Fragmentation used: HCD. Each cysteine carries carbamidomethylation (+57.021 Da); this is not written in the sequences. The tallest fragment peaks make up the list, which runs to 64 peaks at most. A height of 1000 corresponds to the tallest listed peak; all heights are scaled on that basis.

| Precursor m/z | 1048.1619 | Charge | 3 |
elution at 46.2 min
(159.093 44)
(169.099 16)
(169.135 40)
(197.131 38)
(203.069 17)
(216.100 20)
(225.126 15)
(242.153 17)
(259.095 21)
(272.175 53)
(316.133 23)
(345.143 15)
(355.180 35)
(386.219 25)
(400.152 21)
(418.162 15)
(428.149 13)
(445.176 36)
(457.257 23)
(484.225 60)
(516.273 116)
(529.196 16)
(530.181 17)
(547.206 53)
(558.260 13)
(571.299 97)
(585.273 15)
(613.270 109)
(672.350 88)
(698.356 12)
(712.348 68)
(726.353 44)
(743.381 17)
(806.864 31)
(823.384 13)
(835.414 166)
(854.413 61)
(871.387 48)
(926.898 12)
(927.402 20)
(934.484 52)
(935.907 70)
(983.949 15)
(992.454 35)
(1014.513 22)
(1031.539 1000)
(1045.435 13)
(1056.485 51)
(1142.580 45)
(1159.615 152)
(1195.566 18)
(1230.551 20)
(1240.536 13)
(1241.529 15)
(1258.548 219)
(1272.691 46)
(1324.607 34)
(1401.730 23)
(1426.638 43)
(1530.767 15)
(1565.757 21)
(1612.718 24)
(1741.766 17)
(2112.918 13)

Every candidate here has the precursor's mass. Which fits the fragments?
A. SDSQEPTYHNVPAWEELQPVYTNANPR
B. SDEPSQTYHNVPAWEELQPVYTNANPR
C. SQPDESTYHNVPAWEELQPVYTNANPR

Option A, SDSQEPTYHNVPAWEELQPVYTNANPR. Matches among the b and y ions: 25 for A, 23 for B and 23 for C.

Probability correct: 99%
Explained peaks: 272.175 = y2 | 386.219 = y3 | 457.257 = y4 | 571.299 = y5 | 672.350 = y6 | 835.414 = y7 | 934.484 = y8 | 1031.539 = y9 | 516.273 = y9++ | 1272.691 = y11 | 1401.730 = y12 | 1530.767 = y13 | 203.069 = b2 | 418.162 = b4 | 547.206 = b5 | 1045.435 = b9 | 1258.548 = b11 | 1426.638 = b13 | 1612.718 = b14 | 806.864 = b14++ | 1741.766 = b15 | 871.387 = b15++ | 935.907 = b16++ | 992.454 = b17++ | 1056.485 = b18++ | 1014.513 = y9-NH3 | 1142.580 = y10-NH3 | 400.152 = b4-H2O | 529.196 = b5-H2O | 530.181 = b5-NH3 | 1240.536 = b11-H2O | 1241.529 = b11-NH3 | 926.898 = b16-H2O++ | 927.402 = b16-NH3++ | 1230.551 = a11 | 169.099 = internal PA | 169.135 = internal VP-CO | 197.131 = internal VP | 216.100 = internal SQ | 242.153 = internal LQ | 259.095 = internal EE | 316.133 = internal WE | 345.143 = internal SQE | 355.180 = internal PAW | 445.176 = internal WEE | 484.225 = internal PAWE | 558.260 = internal WEEL | 613.270 = internal PAWEE | 712.348 = internal PTYHNV | 726.353 = internal PAWEEL | 159.093 = imm W